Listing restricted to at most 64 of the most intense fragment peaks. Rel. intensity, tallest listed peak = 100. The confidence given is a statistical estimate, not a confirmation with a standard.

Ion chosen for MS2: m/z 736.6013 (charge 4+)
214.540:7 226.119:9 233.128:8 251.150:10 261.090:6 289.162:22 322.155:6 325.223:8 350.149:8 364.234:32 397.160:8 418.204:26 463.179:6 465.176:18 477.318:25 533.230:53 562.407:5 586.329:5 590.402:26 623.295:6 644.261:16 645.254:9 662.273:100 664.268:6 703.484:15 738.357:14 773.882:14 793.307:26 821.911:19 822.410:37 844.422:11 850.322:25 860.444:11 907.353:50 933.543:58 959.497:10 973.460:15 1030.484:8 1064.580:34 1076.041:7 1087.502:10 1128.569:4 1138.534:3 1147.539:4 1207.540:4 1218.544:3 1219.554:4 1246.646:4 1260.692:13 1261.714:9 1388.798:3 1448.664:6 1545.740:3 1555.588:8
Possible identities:
1. LLHLLLDDMPVKPYSDGEGGMEDENR, 0.99
PTMs: none
Share of listed intensity explained: 66%
Bonds covered: 14 of 25
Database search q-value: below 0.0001
Protein: MKIAA0225 protein (Nup205, Q6ZQG1)
Residues the ladder does not order: L1-H3, P10-V11, P13-E18, N25-R26
Explained peaks:
289.162  y2
418.204  y3
533.230  y4
662.273  y5
793.307  y6
397.160  y6 2+
907.353  y8
1555.588  y14
364.234  b3
477.318  b4
590.402  b5
703.484  b6
933.543  b8
1064.580  b9
1260.692  b11
1388.798  b12
1076.041  b20 2+
644.261  y5-H2O
645.254  y5-NH3
562.407  a5
251.150  int(LH)
261.090  int(ME)
325.223  int(PVK)
463.179  int(PYSD)

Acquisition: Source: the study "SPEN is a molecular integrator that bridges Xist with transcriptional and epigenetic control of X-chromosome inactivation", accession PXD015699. The sample is from Mus musculus. Enzymatic digestion was performed using trypsin. Setup: Q Exactive HF-X, HCD.